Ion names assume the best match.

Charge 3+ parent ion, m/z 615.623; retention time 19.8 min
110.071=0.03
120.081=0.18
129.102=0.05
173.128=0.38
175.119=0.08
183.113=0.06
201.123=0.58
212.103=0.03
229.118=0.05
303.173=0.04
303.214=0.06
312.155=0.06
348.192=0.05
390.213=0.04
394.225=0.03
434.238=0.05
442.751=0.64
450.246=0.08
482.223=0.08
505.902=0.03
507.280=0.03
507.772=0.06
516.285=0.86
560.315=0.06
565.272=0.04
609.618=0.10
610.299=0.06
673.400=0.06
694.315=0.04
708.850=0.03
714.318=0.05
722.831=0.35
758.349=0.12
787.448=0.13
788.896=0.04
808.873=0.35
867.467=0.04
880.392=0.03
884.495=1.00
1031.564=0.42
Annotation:
m/z 175.119: y1+
m/z 450.246: y4+
m/z 565.272: y5+
m/z 694.315: y6+
m/z 880.392: y7+
m/z 722.831: y11++
m/z 758.349: y12++
m/z 505.902: y12+++
m/z 808.873: y13++
m/z 229.118: b2+
m/z 714.318: y11-NH3++
m/z 312.155: b3-H2O+
m/z 201.123: a2+
m/z 609.618: prec-H2O+++
m/z 110.071: Imm-H
m/z 120.081: Imm-F
Candidate sequences:
1) EVTAPC(pam)RHWEDGAFR | 70%
Observed mass: 1843.847 Da

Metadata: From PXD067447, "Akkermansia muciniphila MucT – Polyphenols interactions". Sample organism: Akkermansia muciniphila ATCC BAA-835. Sample conditions: strain: MucT (ATCC BAA-835); material: cells; medium: basal medium; treatment: vehicle control; time: 21 h. Digestion of the proteins employed trypsin. Acquired on Orbitrap Exploris 480 with HCD.